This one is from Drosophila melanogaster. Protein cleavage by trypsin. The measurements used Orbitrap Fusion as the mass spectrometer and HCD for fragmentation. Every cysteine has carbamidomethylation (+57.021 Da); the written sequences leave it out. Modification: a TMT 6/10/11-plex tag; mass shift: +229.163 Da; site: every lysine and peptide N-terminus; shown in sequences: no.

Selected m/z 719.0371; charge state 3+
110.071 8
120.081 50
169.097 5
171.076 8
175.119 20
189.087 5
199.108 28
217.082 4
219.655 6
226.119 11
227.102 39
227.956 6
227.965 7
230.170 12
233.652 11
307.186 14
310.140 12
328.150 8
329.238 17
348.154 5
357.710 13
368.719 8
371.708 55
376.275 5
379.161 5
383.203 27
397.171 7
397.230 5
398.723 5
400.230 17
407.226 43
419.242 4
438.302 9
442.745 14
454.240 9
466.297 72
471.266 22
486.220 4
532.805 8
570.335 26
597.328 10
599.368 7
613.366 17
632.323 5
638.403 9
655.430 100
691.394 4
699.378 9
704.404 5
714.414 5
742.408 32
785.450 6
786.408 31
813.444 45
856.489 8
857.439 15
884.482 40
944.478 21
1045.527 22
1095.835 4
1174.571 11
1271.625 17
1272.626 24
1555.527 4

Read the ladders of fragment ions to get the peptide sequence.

With a charge of 3+, the precursor at m/z 719.0371 amounts to 2154.089 Da as a neutral molecule.

y ions in order from the C-terminus, measured from water plus a proton (19.018):
y1 175.119: +156.101 = R
y3 400.230: +225.111 = a gap consistent with P + Q
y4 471.266: +71.036 = A
y5 570.335: +99.069 = V
y6 699.378: +129.043 = E
y7 786.408: +87.030 = S
y8 857.439: +71.031 = A
y9 944.478: +87.039 = S
y10 1045.527: +101.049 = T
y11 1174.571: +129.044 = E
y12 1271.625: +97.054 = P
MH+ exceeds the last y ion by 883.47, corresponding to a stretch of undetermined residues

Stepping through the b ions from the N-terminus, beginning from a proton (1.007):
b1 329.238: +328.231 = V with the terminal +229.16
b2 466.297: +137.059 = H
b3 613.366: +147.069 = F
b4 742.408: +129.042 = E
b5 813.444: +71.036 = A
b6 884.482: +71.038 = A

These steps get as far as VHFEAAPETSASEVA[225.111]R, leaving the gaps open.

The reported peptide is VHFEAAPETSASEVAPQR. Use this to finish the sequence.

225.111 Da is PQ, whose residues add up to 225.111.
Total: 2154.091 Da calculated, 2154.089 Da from the precursor.

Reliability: very strong
What each peak is:
110.071: H immonium
120.081: F immonium
169.097: int(AP)
171.076: int(TS-H2O)
175.119: y1
189.087: int(TS)
199.108: int(PE-CO)
217.082: int(SE)
226.119: int(PQ)
227.102: int(PE)
230.170: tag ion
233.652: b2(2+)
307.186: b3(2+)
310.140: int(PET-H2O)
328.150: int(PET)
329.238: b1
348.154: int(FEA)
371.708: b4(2+)
383.203: y3-NH3
400.230: y3
407.226: b5(2+)
438.302: a2
442.745: b6(2+)
454.240: y4-NH3
466.297: b2
471.266: y4
486.220: int(PETSA)
570.335: y5
613.366: b3
699.378: y6
714.414: a4
742.408: b4
785.450: a5
786.408: y7
813.444: b5
856.489: a6
857.439: y8
884.482: b6
944.478: y9
1045.527: y10
1174.571: y11
1271.625: y12
1272.626: y12 M+1